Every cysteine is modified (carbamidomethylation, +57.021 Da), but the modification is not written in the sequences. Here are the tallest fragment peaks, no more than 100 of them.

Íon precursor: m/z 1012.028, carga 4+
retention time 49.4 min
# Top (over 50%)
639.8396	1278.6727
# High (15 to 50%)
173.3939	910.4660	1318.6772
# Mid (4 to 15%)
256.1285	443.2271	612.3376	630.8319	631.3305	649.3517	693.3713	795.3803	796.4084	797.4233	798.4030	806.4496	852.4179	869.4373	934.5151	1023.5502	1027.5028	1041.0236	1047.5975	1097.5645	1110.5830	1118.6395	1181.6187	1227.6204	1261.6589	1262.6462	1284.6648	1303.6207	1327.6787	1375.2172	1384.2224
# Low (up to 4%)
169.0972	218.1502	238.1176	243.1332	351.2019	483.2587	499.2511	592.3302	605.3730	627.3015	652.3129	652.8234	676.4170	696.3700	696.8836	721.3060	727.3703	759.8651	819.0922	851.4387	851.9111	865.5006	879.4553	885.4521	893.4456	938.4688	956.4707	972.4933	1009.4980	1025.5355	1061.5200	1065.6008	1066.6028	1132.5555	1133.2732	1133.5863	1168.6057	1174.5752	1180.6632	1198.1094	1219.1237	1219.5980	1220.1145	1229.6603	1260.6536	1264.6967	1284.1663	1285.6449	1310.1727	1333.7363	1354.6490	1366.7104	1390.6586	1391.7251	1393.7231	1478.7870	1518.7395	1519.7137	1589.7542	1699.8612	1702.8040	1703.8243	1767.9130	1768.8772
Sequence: LEAGQLDAASAFESQAIQLHLPYISLPASINFGSSSLAK
Match confidence: 0.99
Intensity explained: 69%
Cleavages seen: 25 of 38
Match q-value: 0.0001
Source protein: Molybdate ABC transporter periplasmic substrate-binding protein (FEAC_29540, A0A0D8FQA8)
Protein positions: 195-233
Protein's organism: Ferrimicrobium acidiphilum
Neutral mass: 4044.083 Da
Order not fixed by the main ion series: L1-E2, A3-Q5, Q15-A16, I17-H20, P22-Y23, N31-F32, S34-L37, A38-K39
Identified fragments: internal PA 169.0972; y(2) 218.1502; internal PAS-H2O 238.1176; b(2) 243.1332; internal PAS 256.1285; internal PASIN 483.2587; b(5) 499.2511; y(6) 592.3302; b(6) 612.3376; y(13)-H2O(2+) 630.8319; y(13)-H2O(2+)+i 631.3305; y(13)(2+) 639.8396; y(7) 649.3517; b(7) 727.3703; b(8) 798.4030; b(9)-NH3 852.4179; b(9) 869.4373; y(9)-NH3 893.4456; y(9) 910.4660; b(10)-H2O 938.4688; b(10) 956.4707; b(11)-H2O 1009.4980; y(10) 1023.5502; b(11) 1027.5028; b(20)(2+) 1041.0236; b(21)(2+) 1097.5645; y(11) 1110.5830; b(12) 1174.5752; y(12) 1181.6187; b(23)(2+) 1227.6204; y(13)-H2O 1260.6536; y(13) 1278.6727; b(24)(2+) 1284.1663; b(24)(2+)+i 1284.6648; b(13) 1303.6207; b(25)-H2O(2+) 1318.6772; b(25)(2+) 1327.6787; b(26)-H2O(2+) 1375.2172; b(26)(2+) 1384.2224; b(14) 1390.6586; y(15) 1478.7870; b(16) 1589.7542

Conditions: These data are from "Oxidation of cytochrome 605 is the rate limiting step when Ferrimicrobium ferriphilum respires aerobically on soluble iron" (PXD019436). The sample was obtained from Ferrimicrobium acidiphilum DSM 19497. Conditions of this sample: run type: fraction series; strain: DSM 19497; material: cells; fraction: basic reverse phase fraction 05. Enzyme used for proteolysis: trypsin. Note that the data were acquired on Orbitrap Fusion with HCD fragmentation.